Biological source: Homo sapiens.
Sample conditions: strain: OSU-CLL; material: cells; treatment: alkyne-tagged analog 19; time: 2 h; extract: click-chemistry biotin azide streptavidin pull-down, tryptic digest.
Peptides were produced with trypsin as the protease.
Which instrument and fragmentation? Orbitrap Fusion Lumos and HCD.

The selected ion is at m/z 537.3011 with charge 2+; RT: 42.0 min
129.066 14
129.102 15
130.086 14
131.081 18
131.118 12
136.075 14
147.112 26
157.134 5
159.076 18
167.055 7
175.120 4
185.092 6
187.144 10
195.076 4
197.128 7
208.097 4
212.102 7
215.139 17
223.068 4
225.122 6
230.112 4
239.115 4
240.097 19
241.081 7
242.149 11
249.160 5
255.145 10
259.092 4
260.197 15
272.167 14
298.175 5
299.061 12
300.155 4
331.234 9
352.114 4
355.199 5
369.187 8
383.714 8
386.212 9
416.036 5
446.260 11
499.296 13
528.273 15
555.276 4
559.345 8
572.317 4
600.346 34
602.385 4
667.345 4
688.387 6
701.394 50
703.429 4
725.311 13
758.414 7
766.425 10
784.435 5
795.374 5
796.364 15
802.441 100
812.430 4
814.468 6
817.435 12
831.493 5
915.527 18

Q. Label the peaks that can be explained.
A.
| m/z | ion |
|---|---|
| 131.081 | a2 |
| 159.076 | b2 |
| 175.120 | y1 |
| 187.144 | internal IT-CO |
| 197.128 | internal IT-H2O |
| 212.102 | internal NP |
| 215.139 | internal IT |
| 255.145 | y2-NH3 |
| 272.167 | y2 |
| 355.199 | b4-H2O |
| 369.187 | y3-NH3 |
| 386.212 | y3 |
| 499.296 | y4 |
| 600.346 | y5 |
| 688.387 | b7 |
| 701.394 | y6 |
| 784.435 | b8-H2O |
| 802.441 | b8 |
| 915.527 | y8 |

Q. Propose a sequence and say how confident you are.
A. SAITTTINPR
ID confidence: 99%

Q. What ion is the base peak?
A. The peak at m/z 802.441 comes from b8, that is, the first 8 residues (SAITTTIN), charge 1+.

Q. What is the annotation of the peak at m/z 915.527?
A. The ion y8 accounts for m/z 915.527: the last 8 residues (ITTTINPR), charge 1+.